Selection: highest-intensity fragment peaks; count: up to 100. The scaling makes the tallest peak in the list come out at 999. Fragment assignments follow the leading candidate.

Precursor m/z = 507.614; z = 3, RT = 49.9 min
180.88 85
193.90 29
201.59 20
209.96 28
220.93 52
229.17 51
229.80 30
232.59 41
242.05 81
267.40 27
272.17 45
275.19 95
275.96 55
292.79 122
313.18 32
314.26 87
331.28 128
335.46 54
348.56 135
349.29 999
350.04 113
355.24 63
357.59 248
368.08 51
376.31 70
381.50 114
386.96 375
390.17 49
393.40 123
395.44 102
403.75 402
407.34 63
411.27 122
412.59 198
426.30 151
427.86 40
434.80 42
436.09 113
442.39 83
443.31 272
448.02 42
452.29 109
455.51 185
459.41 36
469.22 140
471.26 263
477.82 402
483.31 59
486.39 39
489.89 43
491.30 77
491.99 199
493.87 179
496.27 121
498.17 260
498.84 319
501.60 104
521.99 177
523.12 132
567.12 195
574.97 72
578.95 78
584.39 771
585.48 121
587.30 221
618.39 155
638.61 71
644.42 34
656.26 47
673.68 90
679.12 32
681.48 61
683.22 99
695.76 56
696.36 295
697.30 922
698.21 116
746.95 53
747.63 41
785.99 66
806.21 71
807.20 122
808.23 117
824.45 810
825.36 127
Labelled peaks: [(348.56, "y5++"), (412.59, "y6++"), (443.31, "a2"), (452.29, "y3"), (471.26, "b2"), (477.82, "b6++"), (567.12, "y4"), (584.39, "b3"), (585.48, "b3 M+1"), (696.36, "y5"), (697.30, "b4"), (698.21, "b4 M+1"), (824.45, "y6"), (825.36, "y6 M+1")]
Sequences that fit: {"(tmt)-LQLLQEDYNR": "98%"}
Formula: C64[13C]4H110N17[15N]O21
Calculated monoisotopic mass: 1519.8197 Da
Matched intensity: 37%
Backbone bonds with an ion: 6 of 9
Measured neutral mass: 1519.820 Da

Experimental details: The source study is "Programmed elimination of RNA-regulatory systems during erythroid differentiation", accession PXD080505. The study's record names Homo sapiens and Mus musculus. Sample details: material: sorted blood reticulocytes; method: TMT multiplexed, SPS-MS3 with FAIMS; fraction: BPRP fraction 09. The protein sample was treated with trypsin for digestion. Dissociation method: CID. Fragment tolerance: 0.5 m/z.